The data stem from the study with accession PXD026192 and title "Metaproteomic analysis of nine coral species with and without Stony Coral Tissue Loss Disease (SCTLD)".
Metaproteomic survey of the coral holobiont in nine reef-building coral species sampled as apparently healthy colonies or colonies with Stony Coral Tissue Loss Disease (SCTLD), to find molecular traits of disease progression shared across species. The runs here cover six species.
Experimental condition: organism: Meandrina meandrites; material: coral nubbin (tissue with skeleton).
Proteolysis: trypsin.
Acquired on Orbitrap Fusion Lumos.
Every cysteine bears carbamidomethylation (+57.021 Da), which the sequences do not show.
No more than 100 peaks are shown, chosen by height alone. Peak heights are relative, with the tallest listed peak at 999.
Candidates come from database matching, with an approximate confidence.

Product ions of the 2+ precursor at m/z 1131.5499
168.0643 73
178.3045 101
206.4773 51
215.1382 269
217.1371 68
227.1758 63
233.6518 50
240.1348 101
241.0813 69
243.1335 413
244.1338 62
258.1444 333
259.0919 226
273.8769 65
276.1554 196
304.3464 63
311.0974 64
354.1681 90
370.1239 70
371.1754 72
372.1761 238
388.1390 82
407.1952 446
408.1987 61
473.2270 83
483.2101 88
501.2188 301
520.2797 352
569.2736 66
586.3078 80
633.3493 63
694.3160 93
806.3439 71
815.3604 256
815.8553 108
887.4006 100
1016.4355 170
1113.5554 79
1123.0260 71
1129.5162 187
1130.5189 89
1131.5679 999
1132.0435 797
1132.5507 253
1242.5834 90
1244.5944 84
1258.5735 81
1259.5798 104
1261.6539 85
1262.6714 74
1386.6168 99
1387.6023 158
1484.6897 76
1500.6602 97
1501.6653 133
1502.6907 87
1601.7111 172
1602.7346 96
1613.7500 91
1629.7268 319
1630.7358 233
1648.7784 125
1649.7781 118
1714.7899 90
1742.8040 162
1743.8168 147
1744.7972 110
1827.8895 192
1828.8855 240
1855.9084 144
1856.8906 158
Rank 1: LEEELEEERTQNELLMEK - very high, 99%
PTMs: none
Molecular formula: C94H156N24O38S
Error: +5.3 ppm
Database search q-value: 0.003
Assignments:
a2 215.14
int(LL) 227.18
int(EE-H2O) 241.08
b2 243.13
y2-H2O 258.14
int(EE) 259.09
y2 276.16
b3-H2O 354.17
b3 372.18
y3 407.20
y3 13C 408.20
a4 473.23
b4-H2O 483.21
b4 501.22
y4 520.28
b13 2+ 815.36
b13 2+ 13C 815.86
parent-NH3 2+ 1123.03
b10 1258.57
b10 13C 1259.58
y10 1261.65
b13 1629.73
b13 13C 1630.74
y13 1648.78
y13 13C 1649.78
b14 1742.80
b14 13C 1743.82
a15 1827.89
a15 13C 1828.89
b15 1855.91